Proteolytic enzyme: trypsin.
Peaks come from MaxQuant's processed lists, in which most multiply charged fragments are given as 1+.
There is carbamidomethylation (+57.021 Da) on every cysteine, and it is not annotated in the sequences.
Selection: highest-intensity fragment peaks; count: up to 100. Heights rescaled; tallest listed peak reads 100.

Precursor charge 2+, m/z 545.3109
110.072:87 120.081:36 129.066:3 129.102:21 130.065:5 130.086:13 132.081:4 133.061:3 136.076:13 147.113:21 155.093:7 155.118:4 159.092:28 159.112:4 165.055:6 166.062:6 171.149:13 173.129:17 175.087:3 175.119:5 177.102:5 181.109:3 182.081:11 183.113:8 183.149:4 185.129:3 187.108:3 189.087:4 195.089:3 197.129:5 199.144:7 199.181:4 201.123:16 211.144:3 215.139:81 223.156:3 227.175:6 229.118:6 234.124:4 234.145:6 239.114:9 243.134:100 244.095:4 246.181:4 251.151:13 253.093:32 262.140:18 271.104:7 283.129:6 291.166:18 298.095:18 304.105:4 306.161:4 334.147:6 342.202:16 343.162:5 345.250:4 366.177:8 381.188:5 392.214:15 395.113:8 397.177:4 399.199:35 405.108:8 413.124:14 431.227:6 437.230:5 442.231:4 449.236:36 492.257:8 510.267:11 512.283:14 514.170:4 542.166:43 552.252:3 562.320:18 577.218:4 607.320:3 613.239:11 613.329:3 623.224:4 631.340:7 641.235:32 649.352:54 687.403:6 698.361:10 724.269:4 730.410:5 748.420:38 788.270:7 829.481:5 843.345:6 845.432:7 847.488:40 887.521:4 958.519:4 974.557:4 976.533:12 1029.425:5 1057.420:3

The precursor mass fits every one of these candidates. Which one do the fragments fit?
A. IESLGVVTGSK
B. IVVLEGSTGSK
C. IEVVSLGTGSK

The answer is IEVVSLGTGSK, option C.

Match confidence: 99%
Peak labels: 129.10 = y(1)-H2O, 130.09 = y(1)-NH3, 147.11 = y(1), 215.14 = a(2), 234.15 = y(2), 243.13 = b(2), 291.17 = y(3), 342.20 = b(3), 392.21 = y(4), 431.23 = y(5)-H2O, 449.24 = y(5), 562.32 = y(6), 631.34 = y(7)-H2O, 649.35 = y(7), 730.41 = y(8)-H2O, 748.42 = y(8), 829.48 = y(9)-H2O, 847.49 = y(9), 958.52 = y(10)-H2O, 976.53 = y(10)